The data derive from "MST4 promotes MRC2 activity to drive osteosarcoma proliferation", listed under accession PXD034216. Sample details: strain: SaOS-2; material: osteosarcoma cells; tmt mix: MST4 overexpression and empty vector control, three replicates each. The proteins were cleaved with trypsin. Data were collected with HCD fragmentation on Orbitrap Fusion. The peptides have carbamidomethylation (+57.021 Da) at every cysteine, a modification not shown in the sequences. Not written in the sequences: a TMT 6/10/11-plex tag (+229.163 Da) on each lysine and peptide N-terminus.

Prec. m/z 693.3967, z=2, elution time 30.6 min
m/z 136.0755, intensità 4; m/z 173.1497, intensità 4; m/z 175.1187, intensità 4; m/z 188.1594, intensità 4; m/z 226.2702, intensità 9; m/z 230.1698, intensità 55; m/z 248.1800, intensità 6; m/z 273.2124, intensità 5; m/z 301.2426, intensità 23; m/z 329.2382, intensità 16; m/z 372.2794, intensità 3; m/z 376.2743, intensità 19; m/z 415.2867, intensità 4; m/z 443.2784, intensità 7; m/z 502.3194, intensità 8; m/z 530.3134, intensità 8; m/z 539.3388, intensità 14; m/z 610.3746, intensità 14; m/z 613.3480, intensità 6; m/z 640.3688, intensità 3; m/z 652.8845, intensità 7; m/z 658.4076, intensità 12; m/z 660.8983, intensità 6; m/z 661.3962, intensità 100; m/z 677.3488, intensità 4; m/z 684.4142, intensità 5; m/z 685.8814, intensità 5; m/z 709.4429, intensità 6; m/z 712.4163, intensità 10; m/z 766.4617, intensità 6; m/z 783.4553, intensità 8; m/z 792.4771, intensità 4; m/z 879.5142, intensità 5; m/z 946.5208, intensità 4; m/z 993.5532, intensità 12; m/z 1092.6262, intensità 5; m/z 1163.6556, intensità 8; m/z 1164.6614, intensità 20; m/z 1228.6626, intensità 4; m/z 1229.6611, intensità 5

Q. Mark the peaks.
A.
136.0755	immonium Y
230.1698	intact tag
301.2426	a1
329.2382	b1
376.2743	y1
415.2867	a2
443.2784	b2
502.3194	a3
530.3134	b3
539.3388	y2
610.3746	y3
613.3480	b4-CH4SO
661.3962	parent-CH4SO^2+
677.3488	b4
709.4429	y4
712.4163	b5-CH4SO
783.4553	b6-CH4SO
792.4771	y5-CH4SO
879.5142	y6-CH4SO
946.5208	b7-CH4SO
993.5532	y7-CH4SO

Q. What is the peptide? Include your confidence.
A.
#1 VNSM[+15.9949]VAYK (firm)

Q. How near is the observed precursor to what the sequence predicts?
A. The calculated m/z equals 693.3968; accordingly, the error equals -0.1 ppm.

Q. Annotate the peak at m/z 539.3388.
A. For m/z 539.3388, the assignment is y2: the last 2 residues (YK), charge 1+.

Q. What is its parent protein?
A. Mitotic spindle assembly checkpoint protein MAD2A (MAD2L1, Q13257), residues 193 to 200.